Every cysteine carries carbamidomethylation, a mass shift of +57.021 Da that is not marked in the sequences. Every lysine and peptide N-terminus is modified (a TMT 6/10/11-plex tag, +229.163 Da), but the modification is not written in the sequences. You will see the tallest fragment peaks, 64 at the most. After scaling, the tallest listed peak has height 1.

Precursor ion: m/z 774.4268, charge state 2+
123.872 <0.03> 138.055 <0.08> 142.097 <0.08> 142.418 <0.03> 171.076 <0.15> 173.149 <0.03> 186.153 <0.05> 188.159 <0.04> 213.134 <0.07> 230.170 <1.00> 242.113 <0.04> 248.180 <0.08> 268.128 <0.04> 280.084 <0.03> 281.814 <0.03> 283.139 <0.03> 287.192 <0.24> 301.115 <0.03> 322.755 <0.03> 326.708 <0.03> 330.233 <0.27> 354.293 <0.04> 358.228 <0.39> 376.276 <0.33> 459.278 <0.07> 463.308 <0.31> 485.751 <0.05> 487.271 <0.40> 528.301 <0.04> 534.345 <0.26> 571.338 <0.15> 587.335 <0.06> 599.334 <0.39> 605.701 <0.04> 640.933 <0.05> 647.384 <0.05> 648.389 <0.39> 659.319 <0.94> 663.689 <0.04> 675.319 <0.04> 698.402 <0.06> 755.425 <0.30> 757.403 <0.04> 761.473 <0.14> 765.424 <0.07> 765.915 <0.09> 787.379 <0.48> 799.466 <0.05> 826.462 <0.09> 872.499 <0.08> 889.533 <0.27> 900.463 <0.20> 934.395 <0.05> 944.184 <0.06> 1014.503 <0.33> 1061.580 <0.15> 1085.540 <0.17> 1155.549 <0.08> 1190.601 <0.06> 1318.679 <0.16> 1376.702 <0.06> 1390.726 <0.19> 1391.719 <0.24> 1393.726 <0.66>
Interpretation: GAEGDQINASK (firm, 99%)
Mods: only the fixed ones; Molecular formula: C59[13C]8H112N16[15N]2O23; Monoisotopic mass: 1546.8357 Da; Precursor error: +2.2 ppm; Share of listed intensity explained: 64%; Cleavages seen: 9 of 10; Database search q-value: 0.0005; From protein: Heterogeneous nuclear ribonucleoprotein A/B (HNRNPAB, Q99729); Taxon: Homo sapiens; Neutral mass: 1546.839 Da
Fragment annotation:
intact tag	230.170
b5	659.319
b6	787.379
b3	487.271
y4	648.389
b2	358.228
y1	376.276
b8	1014.503
y2	463.308
y6	889.533
a2	330.233
y3	534.345
b1	287.192
b7	900.463
b9	1085.540
y8	1061.580
y5	761.473
precursor-NH3++	765.915
b10-NH3	1155.549
y6-NH3	872.499
precursor-H2O++	765.424
a3	459.278
internal GDQ	301.115

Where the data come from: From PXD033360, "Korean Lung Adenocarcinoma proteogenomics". The biological source of the sample is Homo sapiens. Protease: trypsin. Instrument: Q Exactive; fragmentation: HCD.